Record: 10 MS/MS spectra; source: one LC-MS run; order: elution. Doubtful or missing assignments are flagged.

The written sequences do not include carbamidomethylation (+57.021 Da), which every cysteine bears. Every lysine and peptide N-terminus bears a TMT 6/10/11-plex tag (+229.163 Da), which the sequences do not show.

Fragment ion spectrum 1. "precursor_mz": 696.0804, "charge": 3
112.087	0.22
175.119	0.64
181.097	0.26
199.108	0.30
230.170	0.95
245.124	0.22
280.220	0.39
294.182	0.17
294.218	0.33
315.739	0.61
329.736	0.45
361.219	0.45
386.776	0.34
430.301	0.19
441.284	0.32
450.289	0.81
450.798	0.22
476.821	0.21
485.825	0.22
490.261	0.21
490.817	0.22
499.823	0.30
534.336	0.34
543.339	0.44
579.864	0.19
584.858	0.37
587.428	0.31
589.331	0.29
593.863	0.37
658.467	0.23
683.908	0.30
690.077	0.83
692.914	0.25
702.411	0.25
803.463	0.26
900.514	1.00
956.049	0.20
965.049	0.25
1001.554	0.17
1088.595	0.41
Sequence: KAP(+15.99)QVSTPTLVEVSR
Certainty: 0.75
Assignments:
112.087 → imm. R-NH3
175.119 → y1
181.097 → TP-H2O internal
199.108 → TP internal
230.170 → whole tag
245.124 → y2-NH3
294.218 → b1++
329.736 → b2++
361.219 → y3
441.284 → b4-H2O++
450.289 → b4++
490.261 → y4
490.817 → b5-H2O++
499.823 → b5++
534.336 → b6-H2O++
543.339 → b6++
584.858 → b7-H2O++
587.428 → b1
589.331 → y5
593.863 → b7++
658.467 → b2
683.908 → b9-H2O++
690.077 → prec-H2O+++
692.914 → b9++
702.411 → y6
803.463 → y7
900.514 → y8
1001.554 → y9
1088.595 → y10

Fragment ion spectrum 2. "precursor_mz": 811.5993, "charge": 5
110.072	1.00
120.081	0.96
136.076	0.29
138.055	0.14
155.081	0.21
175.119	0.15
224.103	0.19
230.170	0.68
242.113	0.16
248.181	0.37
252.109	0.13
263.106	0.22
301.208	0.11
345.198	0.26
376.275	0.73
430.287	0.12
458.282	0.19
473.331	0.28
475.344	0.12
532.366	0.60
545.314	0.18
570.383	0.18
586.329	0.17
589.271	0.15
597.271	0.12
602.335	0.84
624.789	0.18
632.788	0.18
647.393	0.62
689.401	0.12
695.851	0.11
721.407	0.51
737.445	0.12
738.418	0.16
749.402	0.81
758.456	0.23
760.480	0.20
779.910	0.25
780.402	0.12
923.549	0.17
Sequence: DLSGFPGSLNQQEEDDRDCVHHHNIYIN(+0.98)GVK as its M+1 isotope
Certainty: 0.90
Assignments:
110.072 → imm. H
120.081 → imm. F
136.076 → imm. Y
155.081 → PG internal
224.103 → PGS-H2O internal
230.170 → whole tag
242.113 → PGS internal
252.109 → HN internal
345.198 → b1
376.275 → y1
430.287 → a2
458.282 → b2
475.344 → y2
532.366 → y3
545.314 → b3
602.335 → b4
647.393 → y4
721.407 → a5
749.402 → b5
760.480 → y5
923.549 → y6

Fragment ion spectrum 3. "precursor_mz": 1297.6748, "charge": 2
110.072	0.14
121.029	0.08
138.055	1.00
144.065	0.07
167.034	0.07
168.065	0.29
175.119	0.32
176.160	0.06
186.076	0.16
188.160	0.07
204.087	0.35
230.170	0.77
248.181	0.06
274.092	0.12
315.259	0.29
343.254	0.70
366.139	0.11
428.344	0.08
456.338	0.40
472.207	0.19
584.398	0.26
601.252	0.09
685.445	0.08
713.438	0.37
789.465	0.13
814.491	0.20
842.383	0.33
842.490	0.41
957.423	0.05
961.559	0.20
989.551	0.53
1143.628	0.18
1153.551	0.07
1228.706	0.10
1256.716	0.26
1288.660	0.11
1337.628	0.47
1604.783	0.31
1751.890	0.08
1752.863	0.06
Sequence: LLQEEFPGIPSPVDAAVECHR as its M+1 isotope
Certainty: 0.99
Assignments:
110.072 → imm. H
175.119 → y1
230.170 → whole tag
315.259 → a1
343.254 → b1
428.344 → a2
456.338 → b2
472.207 → y3
584.398 → b3
601.252 → y4
685.445 → a4
713.438 → b4
814.491 → a5
842.490 → b5
957.423 → y8
961.559 → a6
989.551 → b6
1143.628 → b8
1153.551 → y10
1256.716 → b9
1288.660 → prec-NH3++
1337.628 → y12
1604.783 → y15

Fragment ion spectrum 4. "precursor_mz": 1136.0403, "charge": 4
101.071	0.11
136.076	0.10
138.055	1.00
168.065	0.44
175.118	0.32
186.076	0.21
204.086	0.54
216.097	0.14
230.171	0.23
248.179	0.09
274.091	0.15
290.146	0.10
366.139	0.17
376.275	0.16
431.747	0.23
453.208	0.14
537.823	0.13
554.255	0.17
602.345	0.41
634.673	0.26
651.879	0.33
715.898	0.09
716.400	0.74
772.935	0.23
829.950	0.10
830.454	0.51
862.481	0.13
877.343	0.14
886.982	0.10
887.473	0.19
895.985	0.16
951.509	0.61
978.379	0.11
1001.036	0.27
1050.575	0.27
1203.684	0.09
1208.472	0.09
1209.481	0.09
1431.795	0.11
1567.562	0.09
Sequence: KCDLVEVELDNQVVIASQSNLCDEDTETCYTYDR as its M+1 isotope
Certainty: 0.95
Assignments:
101.071 → imm. Q
136.076 → imm. Y
175.118 → y1
216.097 → SQ internal
230.171 → whole tag
290.146 → y2
431.747 → b3++
453.208 → y3
537.823 → b5++
554.255 → y4
602.345 → b6++
651.879 → b7++
716.400 → b8++
772.935 → b9++
830.454 → b10++
862.481 → b3
877.343 → y6
887.473 → b11++
951.509 → b12++
978.379 → y7
1001.036 → b13++
1050.575 → b14++
1203.684 → b6
1208.472 → y9
1209.481 → y9 13C
1431.795 → b8
1567.562 → y12

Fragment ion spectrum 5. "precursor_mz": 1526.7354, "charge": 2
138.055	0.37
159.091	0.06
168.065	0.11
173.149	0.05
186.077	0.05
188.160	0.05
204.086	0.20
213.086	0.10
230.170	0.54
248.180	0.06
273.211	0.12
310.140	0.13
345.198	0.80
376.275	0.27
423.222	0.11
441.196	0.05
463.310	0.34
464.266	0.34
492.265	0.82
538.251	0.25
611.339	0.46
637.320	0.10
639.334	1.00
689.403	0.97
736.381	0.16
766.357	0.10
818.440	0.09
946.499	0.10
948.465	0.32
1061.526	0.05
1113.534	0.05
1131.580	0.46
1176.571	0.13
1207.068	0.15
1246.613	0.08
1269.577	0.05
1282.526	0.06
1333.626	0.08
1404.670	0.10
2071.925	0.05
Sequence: DFFPPDIDVEWQSN(+0.98)GQQEPESK as its M+1 isotope
Certainty: 0.90
Assignments:
159.091 → imm. W
213.086 → PD internal
230.170 → whole tag
310.140 → PPD internal
345.198 → b1
376.275 → y1
423.222 → PPDI internal
441.196 → PDID internal
463.310 → y2
464.266 → a2
492.265 → b2
538.251 → PPDID internal
611.339 → a3
637.320 → PPDIDV internal
639.334 → b3
689.403 → y4
736.381 → b4
818.440 → y5
946.499 → y6
948.465 → b6
1131.580 → y8
1176.571 → b8
1207.068 → y19++
1246.613 → y9
1333.626 → y10
1404.670 → b10

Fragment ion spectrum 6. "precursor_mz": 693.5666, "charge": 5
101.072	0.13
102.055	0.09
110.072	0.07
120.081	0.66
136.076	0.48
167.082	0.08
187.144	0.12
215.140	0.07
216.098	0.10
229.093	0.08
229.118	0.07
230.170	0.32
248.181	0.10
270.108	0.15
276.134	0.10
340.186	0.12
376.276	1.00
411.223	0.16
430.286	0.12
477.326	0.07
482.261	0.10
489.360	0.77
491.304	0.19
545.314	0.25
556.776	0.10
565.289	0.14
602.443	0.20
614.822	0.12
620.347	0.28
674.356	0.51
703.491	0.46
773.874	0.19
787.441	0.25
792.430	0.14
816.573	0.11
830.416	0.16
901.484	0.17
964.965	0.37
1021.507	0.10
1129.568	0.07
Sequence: SIDELNNNVESVSQSSSSTFQYITLLK as its M+2 isotope
Certainty: 0.40
Alternatives: SIDELNNNVESVSQSSSSTFQ(+0.98)YITLLK as its M+1 isotope (0.25); SIDELNNNVESVSQ(+0.98)SSSSTFQYITLLK as its M+1 isotope (0.20)
A deamidated peptide is hard to tell from a heavier isotope of the unmodified one.
Assignments under the best match:
101.072 → imm. Q
102.055 → imm. E
120.081 → imm. F
136.076 → imm. Y
187.144 → IT-CO internal
215.140 → IT internal
216.098 → SQ internal
229.093 → NN internal
229.118 → ID internal
230.170 → whole tag
276.134 → FQ internal
376.276 → y1
430.286 → b2
489.360 → y2
545.314 → b3
602.443 → y3
674.356 → b4
703.491 → y4
787.441 → b5
816.573 → y5
901.484 → b6
1129.568 → b8

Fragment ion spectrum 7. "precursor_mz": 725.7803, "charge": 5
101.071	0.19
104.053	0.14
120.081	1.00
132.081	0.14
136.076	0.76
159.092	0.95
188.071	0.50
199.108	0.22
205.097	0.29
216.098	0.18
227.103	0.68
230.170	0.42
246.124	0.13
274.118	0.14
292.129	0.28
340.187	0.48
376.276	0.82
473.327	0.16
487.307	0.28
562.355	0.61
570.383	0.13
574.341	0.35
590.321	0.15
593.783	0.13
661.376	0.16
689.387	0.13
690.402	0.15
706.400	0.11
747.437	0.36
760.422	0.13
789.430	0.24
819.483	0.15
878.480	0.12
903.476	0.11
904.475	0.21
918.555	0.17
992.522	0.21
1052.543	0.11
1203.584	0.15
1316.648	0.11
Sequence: GSLSSQNQDGILSQSWYIPELVNMGQWK as its M+1 isotope
Certainty: 0.90
Assignments:
101.071 → imm. Q
104.053 → imm. M
136.076 → imm. Y
159.092 → imm. W
199.108 → PE-CO internal
216.098 → SQ internal
227.103 → PE internal
230.170 → whole tag
246.124 → SW-CO internal
274.118 → SW internal
340.187 → IPE internal
376.276 → y1
487.307 → b3
562.355 → y2
574.341 → b4
661.376 → b5
747.437 → y4
789.430 → b6
878.480 → y5
903.476 → b7
904.475 → b7 13C
992.522 → y6
1203.584 → b10

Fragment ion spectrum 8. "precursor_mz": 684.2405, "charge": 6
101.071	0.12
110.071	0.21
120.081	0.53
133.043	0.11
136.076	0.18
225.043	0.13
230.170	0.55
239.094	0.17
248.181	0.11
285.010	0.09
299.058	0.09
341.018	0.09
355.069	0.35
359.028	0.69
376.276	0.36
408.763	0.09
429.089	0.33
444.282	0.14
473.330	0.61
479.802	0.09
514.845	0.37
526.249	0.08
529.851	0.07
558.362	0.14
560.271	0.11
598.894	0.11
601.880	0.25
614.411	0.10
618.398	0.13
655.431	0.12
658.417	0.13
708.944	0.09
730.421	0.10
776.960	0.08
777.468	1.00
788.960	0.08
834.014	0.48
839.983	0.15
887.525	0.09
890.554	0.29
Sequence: LSLQKPALEDLLLGSNASLTCTLSGLKDPK as its M+1 isotope
Certainty: 0.85
Assignments:
101.071 → imm. Q
133.043 → imm. C(cam)
230.170 → whole tag
376.276 → y1
473.330 → y2
514.845 → b5++
526.249 → PALED internal
529.851 → y5++
558.362 → y6++
598.894 → b7++
601.880 → y7++
655.431 → b8++
658.417 → y8++
708.944 → y9++
777.468 → b10++
788.960 → y10++
834.014 → b11++
887.525 → y12-NH3++
890.554 → b12++

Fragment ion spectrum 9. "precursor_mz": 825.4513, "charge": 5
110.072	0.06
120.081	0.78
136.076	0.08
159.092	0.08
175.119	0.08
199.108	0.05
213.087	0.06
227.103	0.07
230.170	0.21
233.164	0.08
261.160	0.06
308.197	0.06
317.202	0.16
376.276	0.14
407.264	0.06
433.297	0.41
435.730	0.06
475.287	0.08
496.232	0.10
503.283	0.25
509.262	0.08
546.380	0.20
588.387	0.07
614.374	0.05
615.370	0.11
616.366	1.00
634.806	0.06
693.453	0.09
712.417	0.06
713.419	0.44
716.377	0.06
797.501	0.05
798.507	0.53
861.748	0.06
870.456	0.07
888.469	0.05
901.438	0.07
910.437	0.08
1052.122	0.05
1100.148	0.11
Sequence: GTEAAGATFLEAIPM(+15.99)SMPPSVDFNKPFLIIIVDR as its M+1 isotope
Certainty: 0.15
Alternatives: GTEAAGATFLEAIPMSM(+15.99)PPSVDFNKPFLIIIVDR as its M+1 isotope (0.15)
Localization is not certain.
Assignments under the best match:
120.081 → imm. F
175.119 → y1
230.170 → whole tag
308.197 → y5++
716.377 → b6
870.456 → b8-H2O
888.469 → b8
1100.148 → y17++

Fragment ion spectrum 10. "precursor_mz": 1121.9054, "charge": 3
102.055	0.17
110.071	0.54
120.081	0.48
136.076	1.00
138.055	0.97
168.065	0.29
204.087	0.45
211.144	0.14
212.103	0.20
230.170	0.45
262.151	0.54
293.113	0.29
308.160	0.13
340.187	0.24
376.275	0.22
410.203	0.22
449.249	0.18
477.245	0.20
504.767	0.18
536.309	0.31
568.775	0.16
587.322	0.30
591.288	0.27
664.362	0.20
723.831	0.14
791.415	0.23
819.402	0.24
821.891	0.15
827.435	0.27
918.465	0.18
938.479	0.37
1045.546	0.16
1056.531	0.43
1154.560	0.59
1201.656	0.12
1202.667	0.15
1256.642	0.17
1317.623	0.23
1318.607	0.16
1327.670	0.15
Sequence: IEN(+0.98)GFFSEYELTYVLATVTQYQCK as its M+1 isotope
Certainty: 0.80
Assignments:
102.055 → imm. E
120.081 → imm. F
136.076 → imm. Y
230.170 → whole tag
293.113 → EY internal
376.275 → y1
536.309 → y2
587.322 → b3
664.362 → y3
791.415 → b5
827.435 → y4
938.479 → b6
1056.531 → y6
1154.560 → b8
1256.642 → y8
1317.623 → b9
1327.670 → y9

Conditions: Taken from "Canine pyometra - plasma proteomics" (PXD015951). Organism of origin: Canis lupus familiaris. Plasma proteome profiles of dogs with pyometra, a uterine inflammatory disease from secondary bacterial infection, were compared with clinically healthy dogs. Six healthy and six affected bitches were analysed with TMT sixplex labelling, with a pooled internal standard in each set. Sample conditions: material: blood plasma. Peptides were generated by digestion with trypsin. Run on Q Exactive Plus.